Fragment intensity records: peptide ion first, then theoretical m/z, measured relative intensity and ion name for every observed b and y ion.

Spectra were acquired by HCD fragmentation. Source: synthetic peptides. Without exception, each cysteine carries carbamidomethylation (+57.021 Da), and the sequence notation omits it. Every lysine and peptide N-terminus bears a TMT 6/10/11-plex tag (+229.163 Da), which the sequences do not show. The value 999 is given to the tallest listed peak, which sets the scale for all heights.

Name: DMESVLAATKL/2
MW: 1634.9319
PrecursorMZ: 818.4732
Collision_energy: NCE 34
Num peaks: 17
345.197 999 b1
476.238 280 b2
489.360 370 y2
590.407 330 y3
605.280 629 b3
661.445 509 y4
692.312 709 b4
732.482 869 y5
752.926 769 b10²⁺
791.381 450 b5
845.566 599 y6
904.465 819 b6
944.634 310 y7
975.502 809 b7
1031.666 450 y8
1046.539 350 b8
1147.587 290 b9

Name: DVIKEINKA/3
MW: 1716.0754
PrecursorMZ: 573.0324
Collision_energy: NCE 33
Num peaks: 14
345.197 579 b1
444.266 284 b2
447.313 158 y2
457.807 305 b4²⁺
522.329 999 b5²⁺
557.350 200 b3
561.356 610 y3
578.871 652 b6²⁺
580.874 526 y6²⁺
635.892 242 b7²⁺
637.416 442 y7²⁺
674.440 379 y4
686.950 715 y8²⁺
803.482 158 y5

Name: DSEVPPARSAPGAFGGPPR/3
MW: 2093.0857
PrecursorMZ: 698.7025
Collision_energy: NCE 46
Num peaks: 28
175.119 160 y1
272.172 60 y2
345.197 270 b1
369.224 90 y3
426.246 50 y4
432.229 180 b2
483.267 80 y5
541.296 50 b8²⁺
561.272 999 b3
584.812 30 b9²⁺
585.312 30 y12²⁺
630.336 70 y6
660.340 689 b4
669.357 50 y14²⁺
697.367 130 b12²⁺
701.373 30 y7
717.884 140 y15²⁺
732.886 170 b13²⁺
757.393 30 b5
758.394 110 y8
767.418 60 y16²⁺
834.931 70 b15²⁺
855.447 320 y9
863.442 50 b16²⁺
875.455 70 y18²⁺
925.483 40 b7
926.484 90 y10
1013.516 130 y11

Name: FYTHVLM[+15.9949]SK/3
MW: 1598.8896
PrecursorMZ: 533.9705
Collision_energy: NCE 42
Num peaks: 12
305.675 10 y3²⁺
376.276 210 y1
377.239 220 b1
389.708 480 b4²⁺
439.242 60 b5²⁺
463.308 420 y2
540.302 390 b2
610.343 100 y3
641.350 999 b3
723.427 60 y4
778.409 180 b4
877.477 20 b5